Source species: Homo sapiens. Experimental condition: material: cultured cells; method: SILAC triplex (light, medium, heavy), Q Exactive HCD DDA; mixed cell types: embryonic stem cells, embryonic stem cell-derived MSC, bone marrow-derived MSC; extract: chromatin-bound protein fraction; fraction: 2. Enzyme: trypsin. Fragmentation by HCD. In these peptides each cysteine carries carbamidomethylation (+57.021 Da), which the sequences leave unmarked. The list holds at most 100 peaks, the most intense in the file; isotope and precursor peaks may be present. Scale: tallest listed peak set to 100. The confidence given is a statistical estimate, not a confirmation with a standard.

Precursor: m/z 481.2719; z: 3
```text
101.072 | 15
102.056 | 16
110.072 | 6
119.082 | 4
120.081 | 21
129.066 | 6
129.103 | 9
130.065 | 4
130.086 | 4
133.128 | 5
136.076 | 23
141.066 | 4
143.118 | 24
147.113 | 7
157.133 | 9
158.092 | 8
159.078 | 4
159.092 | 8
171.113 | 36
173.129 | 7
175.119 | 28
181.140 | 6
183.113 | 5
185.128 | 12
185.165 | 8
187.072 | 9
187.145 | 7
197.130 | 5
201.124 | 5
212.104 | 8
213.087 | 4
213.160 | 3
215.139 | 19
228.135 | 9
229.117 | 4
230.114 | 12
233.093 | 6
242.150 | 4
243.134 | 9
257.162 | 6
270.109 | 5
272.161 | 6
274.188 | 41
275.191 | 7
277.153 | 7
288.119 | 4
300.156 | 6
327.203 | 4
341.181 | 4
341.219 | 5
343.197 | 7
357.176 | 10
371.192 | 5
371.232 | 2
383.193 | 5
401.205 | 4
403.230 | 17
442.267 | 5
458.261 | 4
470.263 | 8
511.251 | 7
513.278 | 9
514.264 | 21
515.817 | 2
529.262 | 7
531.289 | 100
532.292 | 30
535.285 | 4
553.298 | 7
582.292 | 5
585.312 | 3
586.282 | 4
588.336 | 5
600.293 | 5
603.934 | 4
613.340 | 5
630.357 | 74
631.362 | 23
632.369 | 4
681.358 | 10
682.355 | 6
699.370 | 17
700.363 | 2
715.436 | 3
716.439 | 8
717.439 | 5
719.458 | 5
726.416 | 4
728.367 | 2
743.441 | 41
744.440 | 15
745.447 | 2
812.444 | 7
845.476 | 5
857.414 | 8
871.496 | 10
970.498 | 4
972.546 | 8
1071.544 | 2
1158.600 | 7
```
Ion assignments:
101.072 → immonium Q
102.056 → immonium E
143.118 → a2
157.133 → internal-AL-CO
158.092 → y1-NH3
159.078 → internal-GE-CO
171.113 → b2
175.119 → y1
185.128 → internal-AL
185.165 → internal-LV-CO
187.072 → internal-GE
201.124 → internal-EV-CO
212.104 → internal-TQ-H2O
213.160 → internal-LV
228.135 → internal-VQ
229.117 → internal-EV
230.114 → internal-TQ
242.150 → internal-QL
257.162 → y2-NH3
270.109 → internal-GET-H2O
274.188 → y2
275.191 → y2 isotope
288.119 → internal-GET
300.156 → internal-LGE
341.219 → b4
343.197 → internal-TQL
357.176 → internal-VQE
371.192 → internal-ALGE
401.205 → internal-LGET
403.230 → y3
442.267 → a5
470.263 → b5
513.278 → y4-H2O
514.264 → y4-NH3
531.289 → y4
532.292 → y4 isotope
553.298 → b6-H2O
630.357 → y5
631.362 → y5 isotope
632.369 → y5 2nd isotope
681.358 → b7-H2O
699.370 → b7
726.416 → y6-NH3
743.441 → y6
744.440 → y6 isotope
745.447 → y6 2nd isotope
812.444 → b8
871.496 → y7
972.546 → y8
Rank 1: VALGETQLVQEVR
Posterior probability: 99%
Modified residues: none | Formula: C62H108N18O21 | Calculated mass: 1440.7936 Da | Precursor error: +0.2 ppm | Taxon: Homo sapiens | Neutral mass: 1440.794 Da | Order not fixed by the main ion series: V1-A2, L3-G4